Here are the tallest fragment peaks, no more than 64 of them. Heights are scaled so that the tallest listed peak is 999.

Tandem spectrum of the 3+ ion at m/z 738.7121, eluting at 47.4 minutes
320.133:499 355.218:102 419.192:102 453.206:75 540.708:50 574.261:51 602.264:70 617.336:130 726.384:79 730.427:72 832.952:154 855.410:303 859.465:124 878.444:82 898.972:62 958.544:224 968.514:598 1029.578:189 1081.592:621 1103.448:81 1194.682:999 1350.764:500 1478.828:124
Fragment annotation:
* 419.192 = b4
* 726.384 = y6
* 832.952 = y16 2+
* 855.410 = y7
* 968.514 = y8
* 1081.592 = y9
* 1194.682 = y10
* 1350.764 = y12
* 1478.828 = y14
Match: DGFVMGEGAGVLLLEELEHAK
Certainty: probable
Mods: none; Formula: C98H156N24O32S; Share of listed intensity explained: 66%; Backbone bonds with an ion: 9 of 20; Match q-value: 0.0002; Stretches of unproven order: D1-V4, G6-E7, G8-A9, G10-V11, E16-K21

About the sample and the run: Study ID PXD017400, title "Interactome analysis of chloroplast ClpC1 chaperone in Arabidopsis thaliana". The sample was prepared from Arabidopsis thaliana. Recorded for this sample: material: rosette leaf, StrepTactin affinity eluate. Proteins were digested with trypsin. Spectra were acquired on Q Exactive.